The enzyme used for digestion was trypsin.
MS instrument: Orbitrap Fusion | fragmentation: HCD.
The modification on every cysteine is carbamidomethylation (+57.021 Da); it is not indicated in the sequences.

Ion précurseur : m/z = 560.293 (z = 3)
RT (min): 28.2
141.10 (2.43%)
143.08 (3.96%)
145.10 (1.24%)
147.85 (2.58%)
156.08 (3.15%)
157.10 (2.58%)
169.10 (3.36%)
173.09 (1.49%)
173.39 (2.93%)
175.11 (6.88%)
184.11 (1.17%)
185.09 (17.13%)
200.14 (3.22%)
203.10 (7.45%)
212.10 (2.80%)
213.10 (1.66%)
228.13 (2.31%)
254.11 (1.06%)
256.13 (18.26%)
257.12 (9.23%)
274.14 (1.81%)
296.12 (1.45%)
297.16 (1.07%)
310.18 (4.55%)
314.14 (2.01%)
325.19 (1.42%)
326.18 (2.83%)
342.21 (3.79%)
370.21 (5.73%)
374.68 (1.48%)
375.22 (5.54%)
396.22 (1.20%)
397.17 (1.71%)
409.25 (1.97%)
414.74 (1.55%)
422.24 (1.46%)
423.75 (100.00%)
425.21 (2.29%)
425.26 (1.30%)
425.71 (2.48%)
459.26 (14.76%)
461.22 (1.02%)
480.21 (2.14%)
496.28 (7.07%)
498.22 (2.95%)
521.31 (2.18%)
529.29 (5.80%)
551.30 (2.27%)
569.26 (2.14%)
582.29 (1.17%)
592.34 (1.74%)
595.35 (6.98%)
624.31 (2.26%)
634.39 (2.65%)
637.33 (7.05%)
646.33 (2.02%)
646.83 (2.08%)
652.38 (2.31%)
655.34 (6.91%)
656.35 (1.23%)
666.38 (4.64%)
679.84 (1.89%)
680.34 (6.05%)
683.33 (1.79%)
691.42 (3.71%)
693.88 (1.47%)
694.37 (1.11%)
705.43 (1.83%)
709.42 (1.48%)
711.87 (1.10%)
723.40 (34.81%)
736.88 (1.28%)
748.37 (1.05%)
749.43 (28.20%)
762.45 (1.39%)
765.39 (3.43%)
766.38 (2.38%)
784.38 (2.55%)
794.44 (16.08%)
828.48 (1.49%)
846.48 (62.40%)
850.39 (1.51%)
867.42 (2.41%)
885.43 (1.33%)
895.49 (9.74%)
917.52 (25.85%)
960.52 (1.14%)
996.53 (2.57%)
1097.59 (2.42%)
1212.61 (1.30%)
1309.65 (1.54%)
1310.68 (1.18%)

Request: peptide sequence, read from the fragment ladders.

Neutral precursor mass: 1677.857 Da, from m/z 560.293 at charge 3+.

Take water plus a proton (19.018) as the start and read the y series from the C-terminus:
y2 310.18: +291.16 = possibly K + Y (order not shown)
y3 409.25: +99.07 = V
y4 496.28: +87.03 = S
y5 595.35: +99.07 = V
y6 666.38: +71.03 = A
y7 723.40: +57.02 = G
y8 794.44: +71.04 = A
y9 895.49: +101.05 = T
y10 996.53: +101.04 = T
y11 1097.59: +101.06 = T
y12 1212.61: +115.02 = D
y13 1309.65: +97.04 = P
Step from the final y ion to the whole peptide (MH+): 369.21 = an unread stretch

The b ions, taken from the N-terminus, build up from a proton (1.007):
b2 143.08: +142.07 = tentatively A + A
b3 257.12: +114.04 = N
b4 370.21: +113.09 = L/I
b6 582.29: +212.08 = possibly D + P (order not shown)
b7 683.33: +101.04 = T
b8 784.38: +101.05 = T
b9 885.43: +101.05 = T

Result: <142.07>NLPDTTTAGAVSV<291.16>, incomplete where a mass is shown. Any L could be I.

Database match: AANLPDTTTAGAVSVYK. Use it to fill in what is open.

The gap of 142.07 is AA, calculated 142.074.
The gap of 291.16 is YK, calculated 291.158.
Peptide mass: 1677.857 Da (calculated).

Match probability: 99%
Fragment annotation: 143.08 is b2; 228.13 is internal GAV; 256.13 is internal TTA-H2O; 257.12 is b3; 274.14 is internal TTA; 296.12 is internal PDT-H2O; 310.18 is y2; 314.14 is internal PDT; 325.19 is y6-NH3^2+; 342.21 is a4; 370.21 is b4; 396.22 is internal ANLP; 409.25 is y3; 496.28 is y4; 582.29 is b6; 595.35 is y5; 646.33 is y13-H2O^2+; 646.83 is y13-NH3^2+; 655.34 is y13^2+; 666.38 is y6; 683.33 is b7; 711.87 is y14^2+; 723.40 is y7; 766.38 is b8-H2O; 784.38 is b8; 794.44 is y8; 867.42 is b9-H2O; 885.43 is b9; 895.49 is y9; 996.53 is y10; 1097.59 is y11; 1212.61 is y12; 1309.65 is y13